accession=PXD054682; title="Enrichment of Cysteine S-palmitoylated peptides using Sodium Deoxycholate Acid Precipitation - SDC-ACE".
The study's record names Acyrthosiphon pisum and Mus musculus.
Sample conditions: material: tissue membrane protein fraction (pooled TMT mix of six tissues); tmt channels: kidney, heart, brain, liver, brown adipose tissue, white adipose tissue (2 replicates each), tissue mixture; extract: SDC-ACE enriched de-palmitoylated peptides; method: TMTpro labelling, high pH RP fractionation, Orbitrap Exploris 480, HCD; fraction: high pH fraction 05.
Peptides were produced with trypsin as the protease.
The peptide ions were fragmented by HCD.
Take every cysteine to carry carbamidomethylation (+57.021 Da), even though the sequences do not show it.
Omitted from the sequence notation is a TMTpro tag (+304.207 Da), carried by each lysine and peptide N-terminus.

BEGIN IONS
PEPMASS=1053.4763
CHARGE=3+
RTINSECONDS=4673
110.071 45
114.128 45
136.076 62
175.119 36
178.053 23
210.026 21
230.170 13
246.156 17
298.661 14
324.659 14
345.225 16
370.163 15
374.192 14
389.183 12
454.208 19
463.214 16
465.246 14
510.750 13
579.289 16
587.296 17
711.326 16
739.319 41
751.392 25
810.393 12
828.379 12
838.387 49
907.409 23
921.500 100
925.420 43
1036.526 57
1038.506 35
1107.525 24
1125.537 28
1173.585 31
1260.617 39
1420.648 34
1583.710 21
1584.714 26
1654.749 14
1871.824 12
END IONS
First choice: CNCVSLSYSEAYCSHDGLCFVVAR
Confidence: very high
Mods: only the fixed ones | Molecular formula: C127[13C]7H205N35[15N]2O43S4 | Monoisotopic mass: 3157.4050 Da | Explained intensity: 77% | Bonds covered: 18 of 23 | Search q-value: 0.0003 | Organism: Mus musculus | Measured neutral mass: 3157.407 Da
Ions assigned: [(175.119, "y1"), (246.156, "y2"), (345.225, "y3"), (751.392, "y6"), (921.500, "y8"), (1036.526, "y9"), (1173.585, "y10"), (587.296, "y10^2"), (1260.617, "y11"), (1420.648, "y12"), (1583.710, "y13"), (1654.749, "y14"), (465.246, "b1"), (579.289, "b2"), (739.319, "b3"), (838.387, "b4"), (925.420, "b5"), (1038.506, "b6"), (1125.537, "b7"), (907.409, "b5-H2O"), (1107.525, "b7-H2O"), (711.326, "a3"), (810.393, "a4"), (110.071, "imm H"), (136.076, "imm Y"), (1584.714, "y13 M+1")]